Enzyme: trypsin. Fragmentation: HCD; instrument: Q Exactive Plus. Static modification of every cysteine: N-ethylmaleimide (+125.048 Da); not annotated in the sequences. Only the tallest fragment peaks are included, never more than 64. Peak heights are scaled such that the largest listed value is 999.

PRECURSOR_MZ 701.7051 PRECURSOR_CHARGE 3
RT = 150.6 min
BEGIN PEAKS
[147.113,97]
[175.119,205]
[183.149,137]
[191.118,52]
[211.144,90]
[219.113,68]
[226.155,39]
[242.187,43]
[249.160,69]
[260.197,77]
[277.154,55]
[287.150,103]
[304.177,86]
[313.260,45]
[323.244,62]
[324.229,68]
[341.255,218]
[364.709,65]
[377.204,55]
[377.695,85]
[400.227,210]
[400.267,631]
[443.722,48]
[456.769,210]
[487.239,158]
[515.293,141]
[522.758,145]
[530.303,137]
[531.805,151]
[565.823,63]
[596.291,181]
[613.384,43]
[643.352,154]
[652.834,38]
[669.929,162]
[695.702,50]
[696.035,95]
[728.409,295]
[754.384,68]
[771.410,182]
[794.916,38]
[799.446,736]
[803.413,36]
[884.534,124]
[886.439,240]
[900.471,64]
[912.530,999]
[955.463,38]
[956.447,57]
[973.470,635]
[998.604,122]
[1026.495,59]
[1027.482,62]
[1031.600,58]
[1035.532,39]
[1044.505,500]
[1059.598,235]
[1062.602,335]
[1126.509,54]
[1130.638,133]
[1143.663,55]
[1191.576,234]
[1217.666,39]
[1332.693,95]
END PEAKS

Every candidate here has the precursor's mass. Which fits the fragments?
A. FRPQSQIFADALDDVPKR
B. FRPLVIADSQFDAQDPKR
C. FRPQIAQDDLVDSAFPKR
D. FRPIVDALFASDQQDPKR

Select D (FRPIVDALFASDQQDPKR). Matched ions (b and y): 4 for A, 12 for B, 4 for C and 30 for D.

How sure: confident, 99%
Peak labels: y1 175.119; PI-CO internal 183.149; FA-CO internal 191.118; PI internal 211.144; FA internal 219.113; PK internal 226.155; b2-NH3 287.150; b2 304.177; b6++ 364.709; y6-H2O++ 377.204; y6-NH3++ 377.695; b7++ 400.227; y3 400.267; y7++ 443.722; b8++ 456.769; y8++ 487.239; y4 515.293; y9++ 522.758; b9++ 530.303; b10++ 565.823; y10++ 596.291; b5 613.384; y5 643.352; y11++ 652.834; prec-H2O+++ 695.702; prec-NH3+++ 696.035; b6 728.409; y6-NH3 754.384; y6 771.410; b14++ 794.916; b7 799.446; a8 884.534; y7 886.439; y16++ 900.471; b8 912.530; y8-H2O 955.463; y8-NH3 956.447; y8 973.470; y9-H2O 1026.495; y9-NH3 1027.482; a9 1031.600; y9 1044.505; b9 1059.598; b10 1130.638; y10 1191.576; b11 1217.666; b12 1332.693